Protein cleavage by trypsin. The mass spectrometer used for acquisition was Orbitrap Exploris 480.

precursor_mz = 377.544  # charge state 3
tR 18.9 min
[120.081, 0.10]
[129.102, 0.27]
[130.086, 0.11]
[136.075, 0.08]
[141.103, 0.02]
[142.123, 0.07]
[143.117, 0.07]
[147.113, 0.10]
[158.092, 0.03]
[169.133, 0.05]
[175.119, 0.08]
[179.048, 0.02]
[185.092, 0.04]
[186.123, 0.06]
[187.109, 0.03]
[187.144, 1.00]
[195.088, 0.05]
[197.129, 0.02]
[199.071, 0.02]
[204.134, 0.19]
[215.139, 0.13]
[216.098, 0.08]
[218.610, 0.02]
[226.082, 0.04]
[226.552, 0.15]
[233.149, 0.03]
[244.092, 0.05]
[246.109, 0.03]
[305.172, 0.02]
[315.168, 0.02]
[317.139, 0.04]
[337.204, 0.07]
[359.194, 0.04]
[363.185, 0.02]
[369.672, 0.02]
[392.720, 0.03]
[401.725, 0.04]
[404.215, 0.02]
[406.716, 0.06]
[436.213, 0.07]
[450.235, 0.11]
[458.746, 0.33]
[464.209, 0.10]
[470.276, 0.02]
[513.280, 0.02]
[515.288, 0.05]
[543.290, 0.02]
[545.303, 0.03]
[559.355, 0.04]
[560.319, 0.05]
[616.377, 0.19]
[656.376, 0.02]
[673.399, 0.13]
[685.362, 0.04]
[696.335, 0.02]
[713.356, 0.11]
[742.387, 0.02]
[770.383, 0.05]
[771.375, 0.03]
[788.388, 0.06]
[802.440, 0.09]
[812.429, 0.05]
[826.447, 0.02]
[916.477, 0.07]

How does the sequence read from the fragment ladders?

The precursor, m/z 377.544 with charge state 3+, has neutral mass 1129.610 Da.

y fragments, read from the C-terminus, starting with one water and one proton (19.018):
y1 147.113: +128.095 = K
y2 204.134: +57.021 = G
y4 404.215: +200.081 = possibly A + E
y5 560.319: +156.104 = R
y6 673.399: +113.080 = L/I
y7 802.440: +129.041 = E
y8 916.477: +114.037 = N
MH+ minus the last y ion: 214.14 = possibly L/I + T

Together the steps give <214.14>NELR<200.081>GK, with each open stretch written as its mass. L is written for L/I.

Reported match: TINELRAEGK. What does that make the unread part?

- TI: calculated 214.132, observed 214.14
- AE: calculated 200.080, observed 200.081
Total: 1129.609 Da calculated, 1129.610 Da from the precursor.

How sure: very strong
Ions assigned:
mz,ion
147.11,y1
204.13,y2
404.22,y4
560.32,y5
673.40,y6
337.20,y6(2+)
802.44,y7
401.73,y7(2+)
916.48,y8
458.75,y8(2+)
515.29,y9(2+)
215.14,b2
129.10,y1-H2O
130.09,y1-NH3
186.12,y2-H2O
187.11,y2-NH3
315.17,y3-H2O
543.29,y5-NH3
656.38,y6-NH3
392.72,y7-H2O(2+)
450.24,y8-NH3(2+)
197.13,b2-H2O
187.14,a2
216.10,internal NE-CO
226.08,internal NE-H2O
244.09,internal NE
513.28,internal NELR